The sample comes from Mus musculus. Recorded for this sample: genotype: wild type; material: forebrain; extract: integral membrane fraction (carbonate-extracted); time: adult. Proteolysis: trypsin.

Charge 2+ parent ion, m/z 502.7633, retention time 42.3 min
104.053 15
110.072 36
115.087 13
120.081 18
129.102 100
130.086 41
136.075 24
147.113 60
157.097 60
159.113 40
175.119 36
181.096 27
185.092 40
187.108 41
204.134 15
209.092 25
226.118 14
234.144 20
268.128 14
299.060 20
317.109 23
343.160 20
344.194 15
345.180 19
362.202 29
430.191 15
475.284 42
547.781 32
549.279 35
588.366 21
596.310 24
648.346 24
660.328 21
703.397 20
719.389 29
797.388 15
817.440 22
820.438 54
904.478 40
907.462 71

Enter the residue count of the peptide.
The peptide has 9 residues.

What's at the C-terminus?
Arginine, symbol R.

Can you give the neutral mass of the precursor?
Applying (m/z − 1.00728) × 2 yields 1003.512 Da.

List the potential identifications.
PSTAVC(cam)TLR
Conf.: firm

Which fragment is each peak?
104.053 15 unassigned
110.072 36 unassigned
115.087 13 unassigned
120.081 18 unassigned
129.102 100 unassigned
130.086 41 unassigned
136.075 24 unassigned
147.113 60 unassigned
157.097 60 a2
159.113 40 unassigned
175.119 36 y1
181.096 27 unassigned
185.092 40 b2
187.108 41 unassigned
204.134 15 unassigned
209.092 25 unassigned
226.118 14 unassigned
234.144 20 unassigned
268.128 14 b3-18
299.060 20 unassigned
317.109 23 unassigned
343.160 20 unassigned
344.194 15 unassigned
345.180 19 unassigned
362.202 29 unassigned
430.191 15 unassigned
475.284 42 unassigned
547.781 32 unassigned
549.279 35 y4
588.366 21 unassigned
596.310 24 unassigned
648.346 24 y5
660.328 21 unassigned
703.397 20 unassigned
719.389 29 y6
797.388 15 unassigned
817.440 22 unassigned
820.438 54 y7
904.478 40 unassigned
907.462 71 y8

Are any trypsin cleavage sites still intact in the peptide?
None.

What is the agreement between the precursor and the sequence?
Calculated m/z: 502.7633; error: 0.0 ppm.

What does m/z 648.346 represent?
m/z 648.346 is due to y5, that is, the last 5 residues (VCTLR), charge 1+.